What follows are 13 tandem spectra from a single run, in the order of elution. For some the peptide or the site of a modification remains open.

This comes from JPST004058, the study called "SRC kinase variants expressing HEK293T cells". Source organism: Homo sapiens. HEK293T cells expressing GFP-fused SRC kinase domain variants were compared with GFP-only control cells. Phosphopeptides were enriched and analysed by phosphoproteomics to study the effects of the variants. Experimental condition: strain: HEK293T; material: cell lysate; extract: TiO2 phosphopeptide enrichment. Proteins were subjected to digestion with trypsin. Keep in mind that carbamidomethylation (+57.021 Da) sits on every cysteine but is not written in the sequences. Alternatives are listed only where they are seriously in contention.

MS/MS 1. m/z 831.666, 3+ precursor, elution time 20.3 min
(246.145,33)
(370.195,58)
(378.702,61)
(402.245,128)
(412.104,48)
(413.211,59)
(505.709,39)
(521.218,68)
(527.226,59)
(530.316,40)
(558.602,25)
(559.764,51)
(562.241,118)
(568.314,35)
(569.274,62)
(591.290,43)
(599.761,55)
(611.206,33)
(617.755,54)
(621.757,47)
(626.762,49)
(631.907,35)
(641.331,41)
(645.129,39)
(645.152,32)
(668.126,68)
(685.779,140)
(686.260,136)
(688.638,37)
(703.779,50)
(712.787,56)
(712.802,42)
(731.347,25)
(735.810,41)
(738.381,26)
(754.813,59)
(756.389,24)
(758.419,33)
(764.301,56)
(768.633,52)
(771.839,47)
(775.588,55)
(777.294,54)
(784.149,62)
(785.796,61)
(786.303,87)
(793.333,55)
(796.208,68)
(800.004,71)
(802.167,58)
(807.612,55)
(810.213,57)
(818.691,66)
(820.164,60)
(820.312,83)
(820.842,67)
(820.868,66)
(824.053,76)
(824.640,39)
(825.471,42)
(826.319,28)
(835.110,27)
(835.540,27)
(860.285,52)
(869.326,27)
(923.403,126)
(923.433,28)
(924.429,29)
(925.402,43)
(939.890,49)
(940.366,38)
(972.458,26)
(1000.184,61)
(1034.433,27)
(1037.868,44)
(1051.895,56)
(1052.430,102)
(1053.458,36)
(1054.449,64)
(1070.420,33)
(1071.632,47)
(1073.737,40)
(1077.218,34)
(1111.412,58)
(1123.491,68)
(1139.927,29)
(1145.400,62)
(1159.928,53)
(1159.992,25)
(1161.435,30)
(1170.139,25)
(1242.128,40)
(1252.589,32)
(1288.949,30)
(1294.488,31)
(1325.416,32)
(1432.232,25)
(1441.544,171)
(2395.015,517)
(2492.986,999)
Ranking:
  TLRES(ph)DSAEGDEAES(ph)PEQQVR, 60%
  TLRESDS(ph)AEGDEAES(ph)PEQQVR, 20%
  T(ph)LRESDSAEGDEAES(ph)PEQQVR, 15%
Identified fragments, assuming the first: 378.702 = y6++, 402.245 = y3+, 413.211 = y7-H3PO4++, 562.241 = y9++, 617.755 = y10-H2O++, 626.762 = y10++, 641.331 = y5-H2O+, 703.779 = y12-H2O++, 712.787 = y12++, 738.381 = y6-H2O+, 756.389 = y6+, 764.301 = b6-H2O+, 785.796 = b14++, 786.303 = b14++ M+1, 820.312 = b15-H3PO4++, 860.285 = b15-H2O++, 923.403 = y7+, 940.366 = b8+, 1034.433 = y8-H2O+, 1037.868 = b18-NH3++, 1052.430 = y8+, 1139.927 = y19++, 1159.928 = b20++, 1441.544 = b13+, 2492.986 = p+

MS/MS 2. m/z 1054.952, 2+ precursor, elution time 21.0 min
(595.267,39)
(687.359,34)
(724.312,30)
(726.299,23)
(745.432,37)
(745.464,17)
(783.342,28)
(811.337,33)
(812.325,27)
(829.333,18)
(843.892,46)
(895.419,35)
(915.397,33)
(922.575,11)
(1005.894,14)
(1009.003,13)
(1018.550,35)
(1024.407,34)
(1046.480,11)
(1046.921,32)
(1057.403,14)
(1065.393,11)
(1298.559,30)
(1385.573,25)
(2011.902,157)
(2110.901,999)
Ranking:
  TCPVHESPSGIDTSETS(ph)PK, 40%
  TCPVHESPSGIDTS(ph)ETSPK, 5%
  TCPVHESPSGIDTSET(ph)SPK, 5%
  TCPVHESPSGIDT(ph)SETSPK, 5%
Identified fragments, assuming the first: 595.267 = b5+, 724.312 = b6+, 783.342 = a7+, 811.337 = b7+, 829.333 = y7+, 915.397 = y17-H2O++, 1298.559 = y12+, 1385.573 = y13+

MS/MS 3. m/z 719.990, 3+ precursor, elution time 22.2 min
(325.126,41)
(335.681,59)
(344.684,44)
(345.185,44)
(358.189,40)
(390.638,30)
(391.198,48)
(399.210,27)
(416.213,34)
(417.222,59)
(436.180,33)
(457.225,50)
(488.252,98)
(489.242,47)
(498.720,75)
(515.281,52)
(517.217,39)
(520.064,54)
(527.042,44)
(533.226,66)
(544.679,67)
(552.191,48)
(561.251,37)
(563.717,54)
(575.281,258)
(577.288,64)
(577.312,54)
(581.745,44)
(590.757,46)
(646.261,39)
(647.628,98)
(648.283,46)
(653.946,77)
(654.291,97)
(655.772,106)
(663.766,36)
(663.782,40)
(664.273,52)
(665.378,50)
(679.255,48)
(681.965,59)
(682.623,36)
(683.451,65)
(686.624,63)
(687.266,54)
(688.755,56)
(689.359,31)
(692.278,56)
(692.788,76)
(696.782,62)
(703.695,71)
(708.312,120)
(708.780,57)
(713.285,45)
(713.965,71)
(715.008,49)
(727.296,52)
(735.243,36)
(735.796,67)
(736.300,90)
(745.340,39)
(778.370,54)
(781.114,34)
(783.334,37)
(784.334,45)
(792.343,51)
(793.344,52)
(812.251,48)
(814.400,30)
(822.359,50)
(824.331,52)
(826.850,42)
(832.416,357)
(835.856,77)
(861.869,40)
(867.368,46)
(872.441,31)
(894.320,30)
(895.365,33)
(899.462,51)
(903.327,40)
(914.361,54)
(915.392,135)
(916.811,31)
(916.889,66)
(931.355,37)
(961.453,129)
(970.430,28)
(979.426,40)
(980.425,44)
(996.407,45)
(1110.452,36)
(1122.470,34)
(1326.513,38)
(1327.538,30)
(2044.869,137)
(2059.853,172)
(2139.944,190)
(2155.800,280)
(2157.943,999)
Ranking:
  LSQSVY(ph)HGASSEGSLSPDTR, 99%
Identified fragments: 335.681 = y6-H2O++, 344.684 = y6++, 391.198 = y3+, 416.213 = b4+, 488.252 = y4+, 515.281 = b5+, 575.281 = y5+, 663.766 = b12++, 664.273 = b12++ M+1, 692.278 = b13++, 727.296 = b14-NH3++, 735.796 = b14++, 736.300 = b14++ M+1, 783.334 = b15-H2O++, 792.343 = b15++, 814.400 = y8-H2O+, 826.850 = b16-H2O++, 832.416 = y8+, 835.856 = b16++, 895.365 = b7+, 915.392 = y17++, 961.453 = y9+, 970.430 = y18-H2O++, 979.426 = y18++, 1110.452 = b10+, 1326.513 = b12+, 2044.869 = y19+, 2157.943 = p+

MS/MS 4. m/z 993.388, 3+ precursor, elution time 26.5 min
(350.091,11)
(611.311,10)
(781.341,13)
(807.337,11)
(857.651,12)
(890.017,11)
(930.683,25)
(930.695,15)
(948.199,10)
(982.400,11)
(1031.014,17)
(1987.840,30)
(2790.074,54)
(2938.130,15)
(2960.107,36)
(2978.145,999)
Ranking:
  TSPSDGAMANYESTEVMGDGESAHDS(ph)PR, 30%
  TSPSDGAMANY(ph)ESTEVMGDGESAHDSPR, 10%
  TSPSDGAMANYESTEVMGDGES(ph)AHDSPR, 5%
Identified fragments, assuming the first: 930.695 = y26+++, 2790.074 = y26+, 2978.145 = p+

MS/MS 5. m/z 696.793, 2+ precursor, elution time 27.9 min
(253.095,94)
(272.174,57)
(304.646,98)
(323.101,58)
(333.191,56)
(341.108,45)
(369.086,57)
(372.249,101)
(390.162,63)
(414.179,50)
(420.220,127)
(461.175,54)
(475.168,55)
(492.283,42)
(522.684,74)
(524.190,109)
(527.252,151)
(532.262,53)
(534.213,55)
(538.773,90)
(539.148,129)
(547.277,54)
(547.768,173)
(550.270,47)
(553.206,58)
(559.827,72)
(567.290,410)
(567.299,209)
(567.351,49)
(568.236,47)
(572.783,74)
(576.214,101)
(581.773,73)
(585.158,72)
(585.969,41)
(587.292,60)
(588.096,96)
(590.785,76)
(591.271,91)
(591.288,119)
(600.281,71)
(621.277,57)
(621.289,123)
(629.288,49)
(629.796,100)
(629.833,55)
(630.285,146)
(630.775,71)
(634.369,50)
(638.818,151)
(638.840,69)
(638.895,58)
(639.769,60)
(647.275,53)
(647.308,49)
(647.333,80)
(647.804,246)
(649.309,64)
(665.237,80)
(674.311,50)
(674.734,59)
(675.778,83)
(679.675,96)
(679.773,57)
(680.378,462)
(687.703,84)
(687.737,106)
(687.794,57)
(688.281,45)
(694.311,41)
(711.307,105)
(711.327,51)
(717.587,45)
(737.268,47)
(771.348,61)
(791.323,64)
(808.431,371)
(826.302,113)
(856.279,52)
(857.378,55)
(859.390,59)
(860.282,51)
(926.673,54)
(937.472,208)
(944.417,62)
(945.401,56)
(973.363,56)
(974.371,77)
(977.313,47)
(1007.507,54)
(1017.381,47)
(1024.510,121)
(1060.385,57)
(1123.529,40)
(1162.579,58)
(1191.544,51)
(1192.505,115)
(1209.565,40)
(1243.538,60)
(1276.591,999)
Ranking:
  NSS(ph)SEQLFSSAR, 50%
  NS(ph)SSEQLFSSAR, 50%
Identified fragments, assuming the first: 333.191 = y3+, 369.086 = b3+, 420.220 = y4+, 547.277 = y10-H3PO4++, 550.270 = y5-NH3+, 567.290 = y5+, 585.158 = b5+, 590.785 = y11-H3PO4++, 630.775 = y11-H2O++, 639.769 = y11++, 647.804 = p-H3PO4++, 680.378 = y6+, 687.794 = p-H2O++, 688.281 = p-NH3++, 808.431 = y7+, 826.302 = b7+, 937.472 = y8+, 973.363 = b8+, 1024.510 = y9+, 1060.385 = b9+

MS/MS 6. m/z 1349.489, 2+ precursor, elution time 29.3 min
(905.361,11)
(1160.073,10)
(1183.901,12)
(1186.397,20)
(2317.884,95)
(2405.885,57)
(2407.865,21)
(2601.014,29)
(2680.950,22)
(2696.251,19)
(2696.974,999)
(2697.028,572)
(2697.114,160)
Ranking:
  YEPYGMY(ph)SDDDANSDASSVCSER, 25%
  YEPY(ph)GMYSDDDANSDASSVCSER, 15%
Identified fragments, assuming the first: 1186.397 = b9+, 2405.885 = y21+

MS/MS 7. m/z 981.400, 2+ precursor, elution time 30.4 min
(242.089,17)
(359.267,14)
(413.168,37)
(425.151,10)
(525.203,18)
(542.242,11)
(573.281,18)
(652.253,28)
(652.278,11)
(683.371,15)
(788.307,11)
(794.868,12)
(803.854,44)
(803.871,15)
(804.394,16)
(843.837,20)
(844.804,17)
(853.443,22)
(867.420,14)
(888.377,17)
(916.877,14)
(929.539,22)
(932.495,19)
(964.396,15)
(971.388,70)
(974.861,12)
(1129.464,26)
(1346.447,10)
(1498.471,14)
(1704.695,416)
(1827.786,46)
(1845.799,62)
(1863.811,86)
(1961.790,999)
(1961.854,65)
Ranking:
  EQPGEEYSEEEES(ph)VLK, 65%
  EQPGEEYS(ph)EEEESVLK, 25%
Identified fragments, assuming the first: 359.267 = y3+, 413.168 = internal PGEE, 652.253 = b6-H2O+, 803.854 = y14-H3PO4++, 843.837 = y14-H2O++, 916.877 = y15++, 1129.464 = y9+, 1704.695 = y14+, 1961.790 = p+

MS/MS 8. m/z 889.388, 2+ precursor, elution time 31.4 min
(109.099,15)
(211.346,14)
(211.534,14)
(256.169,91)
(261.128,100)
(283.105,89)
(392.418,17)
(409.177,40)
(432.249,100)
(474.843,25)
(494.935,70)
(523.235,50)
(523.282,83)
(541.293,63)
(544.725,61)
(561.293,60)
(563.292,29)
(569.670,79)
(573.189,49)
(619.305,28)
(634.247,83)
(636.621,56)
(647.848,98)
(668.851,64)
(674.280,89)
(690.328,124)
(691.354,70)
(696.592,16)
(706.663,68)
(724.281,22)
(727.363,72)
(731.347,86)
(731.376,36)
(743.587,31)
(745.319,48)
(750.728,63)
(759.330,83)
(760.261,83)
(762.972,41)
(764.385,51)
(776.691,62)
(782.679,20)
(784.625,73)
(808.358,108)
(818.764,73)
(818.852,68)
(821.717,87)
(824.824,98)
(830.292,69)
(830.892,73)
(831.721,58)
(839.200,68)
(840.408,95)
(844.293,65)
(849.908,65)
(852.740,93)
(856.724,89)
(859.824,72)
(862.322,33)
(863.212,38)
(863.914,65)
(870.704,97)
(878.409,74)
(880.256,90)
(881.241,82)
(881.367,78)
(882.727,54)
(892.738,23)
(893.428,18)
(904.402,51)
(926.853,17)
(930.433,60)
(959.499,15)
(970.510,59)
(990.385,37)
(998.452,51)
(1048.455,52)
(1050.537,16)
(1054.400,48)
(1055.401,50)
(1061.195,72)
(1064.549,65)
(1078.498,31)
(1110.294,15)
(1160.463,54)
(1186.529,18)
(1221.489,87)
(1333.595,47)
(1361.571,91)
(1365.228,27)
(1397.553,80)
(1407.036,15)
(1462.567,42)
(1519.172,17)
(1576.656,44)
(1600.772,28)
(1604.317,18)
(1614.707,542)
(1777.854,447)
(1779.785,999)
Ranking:
  YPGVSNY(ph)QVEEDIGK, 90%
Identified fragments: 261.128 = b2+, 432.249 = y4+, 561.293 = y5+, 690.328 = y6+, 759.330 = y13++, 840.408 = p-H3PO4++, 844.293 = b7-NH3+, 1361.571 = y11+, 1614.707 = y14+

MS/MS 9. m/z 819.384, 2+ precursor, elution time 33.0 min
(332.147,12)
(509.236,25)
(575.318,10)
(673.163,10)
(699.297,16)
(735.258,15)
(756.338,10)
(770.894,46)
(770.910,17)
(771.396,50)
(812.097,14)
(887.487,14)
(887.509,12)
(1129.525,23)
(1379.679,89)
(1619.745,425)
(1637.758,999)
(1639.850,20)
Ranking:
  EEHIY(ph)PTIIGTER, 85%
Identified fragments: 509.236 = b4+, 575.318 = y5+, 1129.525 = y9+, 1379.679 = y11+, 1637.758 = p+

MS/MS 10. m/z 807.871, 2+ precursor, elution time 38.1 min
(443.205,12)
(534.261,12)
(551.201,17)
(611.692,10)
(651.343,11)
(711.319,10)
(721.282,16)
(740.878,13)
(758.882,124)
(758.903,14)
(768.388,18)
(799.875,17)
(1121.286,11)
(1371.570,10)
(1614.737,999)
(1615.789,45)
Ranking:
  HY(ph)GITS(ph)PISLAAPK, 40%
  HY(ph)GITSPIS(ph)LAAPK, 10%
  HY(ph)GIT(ph)SPISLAAPK, 10%
Identified fragments, assuming the first: 551.201 = b4+, 721.282 = b6-H3PO4+, 758.882 = p-H3PO4++, 1371.570 = b12+, 1614.737 = p+

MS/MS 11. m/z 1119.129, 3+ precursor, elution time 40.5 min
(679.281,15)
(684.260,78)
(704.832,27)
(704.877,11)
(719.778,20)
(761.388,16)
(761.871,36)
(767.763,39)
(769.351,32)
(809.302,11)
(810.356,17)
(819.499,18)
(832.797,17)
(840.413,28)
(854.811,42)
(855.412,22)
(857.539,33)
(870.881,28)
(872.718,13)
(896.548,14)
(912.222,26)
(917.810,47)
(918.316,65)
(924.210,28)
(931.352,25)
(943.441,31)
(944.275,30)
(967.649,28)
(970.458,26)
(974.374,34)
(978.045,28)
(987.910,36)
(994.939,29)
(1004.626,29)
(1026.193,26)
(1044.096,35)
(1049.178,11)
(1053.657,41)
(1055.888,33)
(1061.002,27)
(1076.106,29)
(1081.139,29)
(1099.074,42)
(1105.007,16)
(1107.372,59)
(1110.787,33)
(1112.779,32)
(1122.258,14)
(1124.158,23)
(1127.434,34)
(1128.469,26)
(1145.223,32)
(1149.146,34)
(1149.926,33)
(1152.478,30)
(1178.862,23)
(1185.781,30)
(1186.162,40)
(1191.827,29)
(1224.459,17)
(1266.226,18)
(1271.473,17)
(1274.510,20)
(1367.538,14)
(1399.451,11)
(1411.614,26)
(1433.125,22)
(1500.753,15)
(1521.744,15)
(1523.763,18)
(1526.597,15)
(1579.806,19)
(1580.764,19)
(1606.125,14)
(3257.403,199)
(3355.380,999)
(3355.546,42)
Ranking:
  DIDHETVVEEQIIGENS(ph)PPDY(ph)SEYMTGK, 25%
  DIDHETVVEEQIIGENS(ph)PPDYSEY(ph)MTGK, 15%
  DIDHETVVEEQIIGENS(ph)PPDYS(ph)EYMTGK, 15%
  DIDHETVVEEQIIGENS(ph)PPDYSEYMT(ph)GK, 5%
Identified fragments, assuming the first: 684.260 = y11++, 704.832 = b12++, 761.388 = b13++, 767.763 = y12++, 810.356 = b7+, 917.810 = y15++, 918.316 = y15++ M+1, 974.374 = y16++, 994.939 = b17++, 1367.538 = y11+, 1411.614 = b24-H3PO4++, 1521.744 = b13+, 3355.380 = p+

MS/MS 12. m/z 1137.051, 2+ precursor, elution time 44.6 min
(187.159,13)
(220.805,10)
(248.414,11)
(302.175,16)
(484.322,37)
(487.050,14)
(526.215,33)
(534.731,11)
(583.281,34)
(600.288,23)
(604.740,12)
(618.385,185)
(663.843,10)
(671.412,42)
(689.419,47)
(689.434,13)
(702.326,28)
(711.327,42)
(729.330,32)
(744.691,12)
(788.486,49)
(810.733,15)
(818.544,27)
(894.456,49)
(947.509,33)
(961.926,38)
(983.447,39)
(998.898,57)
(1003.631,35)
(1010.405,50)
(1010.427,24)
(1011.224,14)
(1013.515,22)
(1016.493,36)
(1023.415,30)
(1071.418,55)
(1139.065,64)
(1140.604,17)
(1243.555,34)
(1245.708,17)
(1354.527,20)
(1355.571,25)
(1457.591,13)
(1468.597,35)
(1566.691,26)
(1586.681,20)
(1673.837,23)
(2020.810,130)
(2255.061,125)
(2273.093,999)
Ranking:
  ELEDLEGY(ph)QNTIVAGSLITK, 85%
Identified fragments: 600.288 = b5+, 618.385 = y6+, 671.412 = y7-H2O+, 689.419 = y7+, 711.327 = b6-H2O+, 729.330 = b6+, 788.486 = y8+, 1354.527 = b11-H2O+, 1468.597 = b12-NH3+, 1566.691 = b13-H2O+, 2273.093 = p+

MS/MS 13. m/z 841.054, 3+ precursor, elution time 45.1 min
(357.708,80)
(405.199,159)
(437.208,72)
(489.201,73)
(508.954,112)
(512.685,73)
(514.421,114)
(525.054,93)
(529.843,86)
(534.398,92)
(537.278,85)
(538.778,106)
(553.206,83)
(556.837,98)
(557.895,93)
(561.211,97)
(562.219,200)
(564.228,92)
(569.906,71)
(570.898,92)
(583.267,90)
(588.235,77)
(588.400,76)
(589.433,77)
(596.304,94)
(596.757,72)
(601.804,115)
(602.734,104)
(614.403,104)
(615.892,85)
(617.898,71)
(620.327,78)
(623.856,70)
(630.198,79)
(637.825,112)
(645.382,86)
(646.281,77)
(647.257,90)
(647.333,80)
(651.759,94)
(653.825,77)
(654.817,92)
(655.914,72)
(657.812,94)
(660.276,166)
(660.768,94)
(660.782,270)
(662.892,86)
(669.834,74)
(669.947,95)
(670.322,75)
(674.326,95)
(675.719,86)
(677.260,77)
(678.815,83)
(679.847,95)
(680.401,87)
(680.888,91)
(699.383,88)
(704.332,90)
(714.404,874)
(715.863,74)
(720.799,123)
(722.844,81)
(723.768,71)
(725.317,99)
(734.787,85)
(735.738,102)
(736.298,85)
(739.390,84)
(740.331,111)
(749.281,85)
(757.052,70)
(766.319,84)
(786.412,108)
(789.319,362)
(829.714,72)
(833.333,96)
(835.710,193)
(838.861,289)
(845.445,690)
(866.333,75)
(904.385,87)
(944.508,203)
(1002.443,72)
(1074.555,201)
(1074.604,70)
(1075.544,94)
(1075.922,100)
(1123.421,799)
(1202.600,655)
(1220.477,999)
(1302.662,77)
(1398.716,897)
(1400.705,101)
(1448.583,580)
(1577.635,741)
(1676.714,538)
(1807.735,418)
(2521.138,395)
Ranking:
  VWAHY(ph)EEQPVEEVMPVLEEK, 99%
Identified fragments: 357.708 = y6++, 405.199 = y3+, 489.201 = internal EEVM, 537.278 = y9++, 553.206 = b8-H2O++, 562.219 = b8++, 601.804 = y10++, 651.759 = b10-NH3++, 660.276 = b10++, 714.404 = y6+, 789.319 = b12++, 838.861 = b13++, 845.445 = y7+, 866.333 = b6+, 904.385 = b14++, 944.508 = y8+, 1002.443 = b16++, 1123.421 = b8+, 1202.600 = y10+, 1220.477 = b9+, 1398.716 = y12+, 1448.583 = b11+, 1577.635 = b12+, 1676.714 = b13+, 1807.735 = b14+, 2521.138 = p+